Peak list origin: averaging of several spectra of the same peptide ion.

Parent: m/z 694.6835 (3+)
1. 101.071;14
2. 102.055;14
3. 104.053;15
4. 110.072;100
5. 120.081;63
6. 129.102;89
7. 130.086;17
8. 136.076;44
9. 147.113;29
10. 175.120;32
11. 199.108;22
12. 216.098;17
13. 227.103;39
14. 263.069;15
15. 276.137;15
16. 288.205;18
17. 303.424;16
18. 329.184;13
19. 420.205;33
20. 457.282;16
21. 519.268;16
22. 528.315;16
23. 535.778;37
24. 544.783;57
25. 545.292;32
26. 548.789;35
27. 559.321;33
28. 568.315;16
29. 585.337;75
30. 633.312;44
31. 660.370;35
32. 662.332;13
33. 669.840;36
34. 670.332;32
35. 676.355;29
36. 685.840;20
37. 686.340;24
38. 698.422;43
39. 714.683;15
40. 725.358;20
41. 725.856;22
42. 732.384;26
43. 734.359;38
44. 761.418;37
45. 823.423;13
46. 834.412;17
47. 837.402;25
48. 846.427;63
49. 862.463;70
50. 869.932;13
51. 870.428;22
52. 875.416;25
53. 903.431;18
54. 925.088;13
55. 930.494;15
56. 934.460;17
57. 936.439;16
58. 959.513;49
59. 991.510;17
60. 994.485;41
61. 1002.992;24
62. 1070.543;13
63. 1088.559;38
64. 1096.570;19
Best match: M[+15.9949]KIGVMFGNPETTTGGNALK (strong, 90%); alternatively MKIGVM[+15.9949]FGNPETTTGGNALK (very weak, 10%)
Calculated monoisotopic mass: 2081.0285 Da | Bond coverage: 10 of 19 | Species: Escherichia coli
Interpreted peaks under the best match:
imm E	102.06
imm M	104.05
imm F	120.08
y1-H2O	129.10
y1-NH3	130.09
y1	147.11
int. TGG	216.10
b2	276.14
y11-H2O(2+)	535.78
y11(2+)	544.78
y11(2+) 13C	545.29
y6	559.32
y7	660.37
b6	676.36
y8	761.42
b7	823.42
y9	862.46
b9-CH4SO	930.49
y10	991.51
b9	994.49
y11-H2O	1070.54
y11	1088.56

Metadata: Sample organism: Escherichia coli. Fragmentation method: HCD.